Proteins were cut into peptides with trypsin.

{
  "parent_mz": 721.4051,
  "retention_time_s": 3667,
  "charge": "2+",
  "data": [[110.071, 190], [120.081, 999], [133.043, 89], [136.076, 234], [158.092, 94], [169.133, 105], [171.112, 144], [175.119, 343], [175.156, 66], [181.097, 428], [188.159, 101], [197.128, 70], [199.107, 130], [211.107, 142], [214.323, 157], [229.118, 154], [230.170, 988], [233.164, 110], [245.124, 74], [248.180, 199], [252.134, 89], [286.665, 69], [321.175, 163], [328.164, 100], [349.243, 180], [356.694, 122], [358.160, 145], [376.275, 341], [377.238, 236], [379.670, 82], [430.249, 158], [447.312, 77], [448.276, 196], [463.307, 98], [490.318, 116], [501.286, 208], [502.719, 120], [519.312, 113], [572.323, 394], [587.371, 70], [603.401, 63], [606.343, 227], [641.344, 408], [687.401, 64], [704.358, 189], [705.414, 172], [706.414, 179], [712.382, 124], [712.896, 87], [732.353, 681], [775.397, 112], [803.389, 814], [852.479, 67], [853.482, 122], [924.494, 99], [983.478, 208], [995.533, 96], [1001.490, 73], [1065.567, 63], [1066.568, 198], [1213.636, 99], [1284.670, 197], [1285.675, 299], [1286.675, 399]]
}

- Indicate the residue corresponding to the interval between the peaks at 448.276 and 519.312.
  Peak-to-peak difference 71.036; matches alanine (A), residue mass 71.037.

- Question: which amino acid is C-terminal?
  Arginine [R].

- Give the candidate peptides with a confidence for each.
  (tmt)-FAASVFTNLSR
Confidence: firm

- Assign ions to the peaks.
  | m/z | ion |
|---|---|
| 120.08 | imm(F) |
| 158.09 | y1-NH3 |
| 175.12 | y1 |
| 230.17 | whole tag |
| 245.12 | y2-NH3 |
| 349.24 | a1 |
| 377.24 | b1 |
| 448.28 | b2 |
| 519.31 | b3 |
| 606.34 | b4 |
| 687.40 | b5-H2O |
| 705.41 | b5 |
| 852.48 | b6 |
| 1065.57 | y10 |

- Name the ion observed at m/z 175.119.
  Ion: y1. m/z: 175.119. Corresponds to the last residue (R), charge 1+.

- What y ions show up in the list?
  y1 and y10.

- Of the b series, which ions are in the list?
  b1, b2, b3, b4, b5 and b6.